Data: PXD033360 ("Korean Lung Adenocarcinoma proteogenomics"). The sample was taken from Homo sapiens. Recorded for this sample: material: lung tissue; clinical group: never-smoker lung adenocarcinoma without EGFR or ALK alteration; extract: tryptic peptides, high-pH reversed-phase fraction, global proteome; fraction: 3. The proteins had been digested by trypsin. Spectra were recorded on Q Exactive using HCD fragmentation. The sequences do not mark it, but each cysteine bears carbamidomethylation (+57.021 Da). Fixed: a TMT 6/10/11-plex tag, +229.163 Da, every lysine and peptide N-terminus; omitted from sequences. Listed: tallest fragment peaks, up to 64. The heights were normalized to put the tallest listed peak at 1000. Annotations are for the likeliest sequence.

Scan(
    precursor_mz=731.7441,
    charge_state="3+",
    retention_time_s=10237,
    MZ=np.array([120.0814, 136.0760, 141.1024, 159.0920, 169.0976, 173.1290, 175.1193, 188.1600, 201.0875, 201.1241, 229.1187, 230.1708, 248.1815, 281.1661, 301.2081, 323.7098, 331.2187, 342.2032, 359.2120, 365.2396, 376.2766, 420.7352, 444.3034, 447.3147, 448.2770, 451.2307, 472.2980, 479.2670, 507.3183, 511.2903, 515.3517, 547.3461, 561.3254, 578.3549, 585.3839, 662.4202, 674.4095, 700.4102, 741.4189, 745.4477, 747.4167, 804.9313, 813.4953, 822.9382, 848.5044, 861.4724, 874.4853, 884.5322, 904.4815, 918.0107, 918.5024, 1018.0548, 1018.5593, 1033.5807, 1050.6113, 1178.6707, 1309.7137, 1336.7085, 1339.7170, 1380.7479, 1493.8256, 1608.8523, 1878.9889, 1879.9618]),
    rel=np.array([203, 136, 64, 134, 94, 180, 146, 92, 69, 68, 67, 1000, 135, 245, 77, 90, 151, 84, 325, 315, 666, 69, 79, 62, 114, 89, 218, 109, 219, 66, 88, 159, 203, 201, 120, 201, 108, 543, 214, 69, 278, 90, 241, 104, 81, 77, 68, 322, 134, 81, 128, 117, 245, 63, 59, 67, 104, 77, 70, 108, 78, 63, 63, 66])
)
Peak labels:
- y1, 376.2766
- y6, 1050.6113
- y7, 1178.6707
- y8, 1309.7137
- y9, 1380.7479
- y10, 1493.8256
- y10++, 747.4167
- y11, 1608.8523
- y11++, 804.9313
- y12++, 861.4724
- y13++, 918.0107
- b1, 359.2120
- b2, 472.2980
- b3, 585.3839
- b4, 700.4102
- b5, 813.4953
- b6, 884.5322
- y2-NH3, 515.3517
- y3-NH3, 662.4202
- y4-NH3, 848.5044
- y6-NH3, 1033.5807
- a1, 331.2187
- a2, 444.3034
- int(LD-CO), 201.1241
- int(LD), 229.1187
- int(LLD), 342.2032
- imm F, 120.0814
- imm W, 159.0920
- tag ion, 230.1708
ID: ELLDLAMQNAWFRK
Reliability: 99%
Alternative assignments: none in contention
PTMs: only the fixed ones; Theoretical neutral mass: 2192.2182 Da; Matched intensity: 56%; Backbone bonds with an ion: 9 of 13; Protein: ATP-dependent RNA helicase DDX42 (DDX42, Q86XP3); Position in protein: 627-640; Taxon: Homo sapiens; Measured neutral mass: 2192.210 Da